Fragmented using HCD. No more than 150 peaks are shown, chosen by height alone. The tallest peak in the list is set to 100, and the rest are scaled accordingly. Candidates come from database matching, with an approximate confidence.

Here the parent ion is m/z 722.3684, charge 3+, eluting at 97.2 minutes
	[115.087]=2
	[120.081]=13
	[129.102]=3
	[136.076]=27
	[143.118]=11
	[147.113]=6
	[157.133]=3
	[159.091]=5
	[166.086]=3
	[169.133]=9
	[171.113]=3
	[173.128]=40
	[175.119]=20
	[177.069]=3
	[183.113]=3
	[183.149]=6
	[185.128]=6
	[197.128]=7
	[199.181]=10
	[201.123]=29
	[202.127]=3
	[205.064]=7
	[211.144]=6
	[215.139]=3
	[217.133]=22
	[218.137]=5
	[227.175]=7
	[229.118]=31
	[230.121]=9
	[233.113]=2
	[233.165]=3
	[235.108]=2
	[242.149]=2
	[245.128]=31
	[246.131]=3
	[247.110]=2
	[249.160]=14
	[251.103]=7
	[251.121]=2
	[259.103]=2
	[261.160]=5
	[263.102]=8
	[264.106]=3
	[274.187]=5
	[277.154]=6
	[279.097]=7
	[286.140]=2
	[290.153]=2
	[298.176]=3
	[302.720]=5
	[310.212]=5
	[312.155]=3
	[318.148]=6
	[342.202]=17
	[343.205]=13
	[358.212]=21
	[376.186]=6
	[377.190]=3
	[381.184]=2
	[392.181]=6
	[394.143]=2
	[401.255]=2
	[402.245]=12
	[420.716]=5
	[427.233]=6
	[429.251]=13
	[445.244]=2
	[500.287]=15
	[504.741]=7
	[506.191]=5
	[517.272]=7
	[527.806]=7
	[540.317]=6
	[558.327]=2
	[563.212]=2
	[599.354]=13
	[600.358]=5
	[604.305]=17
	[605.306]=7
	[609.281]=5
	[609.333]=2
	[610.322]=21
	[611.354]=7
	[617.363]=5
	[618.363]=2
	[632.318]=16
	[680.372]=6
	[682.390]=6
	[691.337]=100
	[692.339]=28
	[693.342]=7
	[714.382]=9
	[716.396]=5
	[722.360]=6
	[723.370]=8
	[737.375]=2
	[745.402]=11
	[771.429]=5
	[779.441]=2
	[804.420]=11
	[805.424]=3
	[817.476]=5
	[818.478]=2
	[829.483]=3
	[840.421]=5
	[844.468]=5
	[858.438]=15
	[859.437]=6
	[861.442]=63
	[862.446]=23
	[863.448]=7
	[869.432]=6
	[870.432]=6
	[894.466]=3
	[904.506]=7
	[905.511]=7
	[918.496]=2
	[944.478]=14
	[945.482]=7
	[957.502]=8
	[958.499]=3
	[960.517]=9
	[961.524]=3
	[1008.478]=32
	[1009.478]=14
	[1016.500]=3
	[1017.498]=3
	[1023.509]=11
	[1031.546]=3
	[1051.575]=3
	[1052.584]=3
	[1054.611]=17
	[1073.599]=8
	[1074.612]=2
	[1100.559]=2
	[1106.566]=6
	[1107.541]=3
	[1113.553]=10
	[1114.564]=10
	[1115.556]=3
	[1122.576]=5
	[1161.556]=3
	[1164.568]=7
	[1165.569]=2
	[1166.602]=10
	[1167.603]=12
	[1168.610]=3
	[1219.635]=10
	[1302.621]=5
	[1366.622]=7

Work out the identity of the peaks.
175.119 y1 | 274.187 y2 | 402.245 y3 | 517.272 y4 | 604.305 y5 | 691.337 y6 | 804.420 y7 | 861.442 y8 | 1008.478 y9 | 504.741 y9 2+ | 1107.541 y10 | 1164.568 y11 | 1366.622 y13 | 201.123 b2 | 298.176 b3 | 445.244 b4 | 558.327 b5 | 944.478 y9-CH4SO | 1302.621 y13-CH4SO | 183.113 b2-H2O | 427.233 b4-H2O | 540.317 b5-H2O | 611.354 b6-H2O | 682.390 b7-H2O | 173.128 a2 | 242.149 AAV internal | 286.140 AVD internal | 318.148 M(ox)GI internal | 358.212 LPF internal | 429.251 PFLA internal | 500.287 PFLAA internal | 599.354 PFLAAV internal | 120.081 imm. F | 202.127 b2 iso1 | 600.358 PFLAAV internal iso1 | 605.306 y5 iso1 | 692.339 y6 iso1 | 693.342 y6 iso2 | 805.424 y7 iso1 | 862.446 y8 iso1 | 863.448 y8 iso2 | 945.482 y9-CH4SO iso1 | 1009.478 y9 iso1 | 1165.569 y11 iso1

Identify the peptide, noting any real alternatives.
SLPFLAAVDSGVM(ox)GISSDQVR - firm

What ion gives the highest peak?
m/z 691.337 is assigned as y6, that is, the last 6 residues (SSDQVR), charge 1+.

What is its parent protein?
Protein LEG1 homolog (LEG1, Q6P5S2), residues 137 to 157.